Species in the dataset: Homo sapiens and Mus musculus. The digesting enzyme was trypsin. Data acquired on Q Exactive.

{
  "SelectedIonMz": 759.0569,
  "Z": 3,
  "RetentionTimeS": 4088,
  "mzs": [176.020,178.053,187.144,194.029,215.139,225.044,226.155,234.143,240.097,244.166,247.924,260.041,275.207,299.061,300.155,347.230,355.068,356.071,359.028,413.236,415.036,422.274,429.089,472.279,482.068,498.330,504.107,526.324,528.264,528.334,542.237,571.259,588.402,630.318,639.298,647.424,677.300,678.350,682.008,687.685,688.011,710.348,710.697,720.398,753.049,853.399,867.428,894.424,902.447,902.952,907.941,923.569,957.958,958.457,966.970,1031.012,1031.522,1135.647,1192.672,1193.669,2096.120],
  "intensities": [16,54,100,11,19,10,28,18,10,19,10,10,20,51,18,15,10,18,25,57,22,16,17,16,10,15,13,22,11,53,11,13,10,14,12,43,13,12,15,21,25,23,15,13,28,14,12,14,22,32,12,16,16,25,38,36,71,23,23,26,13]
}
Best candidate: TLKEAC[+57.0215]DQHGPDLYPKFKK
Match confidence: about even, 50%
Alternative assignments: TLKEAC[+57.0215]DQHGPDIYPKFKK - about even, 50%
Observed mass: 2274.149 Da
Explained peaks (best match):
- 275.207: y(2)
- 422.274: y(3)
- 647.424: y(5)
- 923.569: y(7)
- 1135.647: y(9)
- 1192.672: y(10)
- 902.447: y(15)++
- 966.970: y(16)++
- 1031.012: y(17)++
- 215.139: b(2)
- 472.279: b(4)
- 720.398: y(12)-H2O++
- 957.958: y(16)-H2O++
- 958.457: y(16)-NH3++
- 187.144: a(2)
- 753.049: p-H2O+++
- 902.952: y(15)++ isotope
- 1031.522: y(17)++ isotope
- 1193.669: y(10) isotope